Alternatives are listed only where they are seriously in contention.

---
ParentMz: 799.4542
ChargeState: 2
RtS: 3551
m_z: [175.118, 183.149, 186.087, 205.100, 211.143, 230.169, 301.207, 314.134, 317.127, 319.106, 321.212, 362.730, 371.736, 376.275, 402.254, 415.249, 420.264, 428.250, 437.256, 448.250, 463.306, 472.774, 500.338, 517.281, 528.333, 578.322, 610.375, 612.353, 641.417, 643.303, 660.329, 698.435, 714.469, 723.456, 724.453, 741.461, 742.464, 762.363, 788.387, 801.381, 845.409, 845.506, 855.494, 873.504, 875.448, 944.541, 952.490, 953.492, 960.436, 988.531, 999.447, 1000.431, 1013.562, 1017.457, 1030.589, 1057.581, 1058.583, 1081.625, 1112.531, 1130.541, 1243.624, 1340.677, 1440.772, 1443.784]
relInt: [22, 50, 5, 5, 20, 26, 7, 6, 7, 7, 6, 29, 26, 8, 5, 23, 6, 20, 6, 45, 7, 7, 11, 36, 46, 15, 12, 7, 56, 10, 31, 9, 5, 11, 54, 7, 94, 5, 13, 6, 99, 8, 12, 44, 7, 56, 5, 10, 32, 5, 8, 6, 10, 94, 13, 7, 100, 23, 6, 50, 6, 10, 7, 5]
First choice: [TMT6plex]-ATN[Deamidated]GMGIIFSK[TMT6plex]
Est. probability: 90%
Modifications: a TMT 6/10/11-plex tag on the N-terminus, deamidation on N3 and a TMT 6/10/11-plex tag on K11; Chemical formula: C66[13C]8H122N14[15N]2O20S; Backbone bonds with an ion: 8 of 10; Species: Mus musculus; Order not fixed by the main ion series: G4-G6
Peak labels: 230.169 = cleaved tag, 301.207 = b1, 376.275 = y1, 402.254 = b2, 463.306 = y2, 517.281 = b3, 610.375 = y3, 723.456 = y4, 762.363 = b6, 875.448 = b7, 988.531 = b8, 1081.625 = y8

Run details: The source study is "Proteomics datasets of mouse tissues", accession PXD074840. organism=Mus musculus. Conditions of this sample: strain: C57BL/6N; sex: male and female mixed in TMT set. Proteins were cut into peptides with trypsin. Tandem mass spectra were obtained on Orbitrap Exploris 240 by means of HCD fragmentation.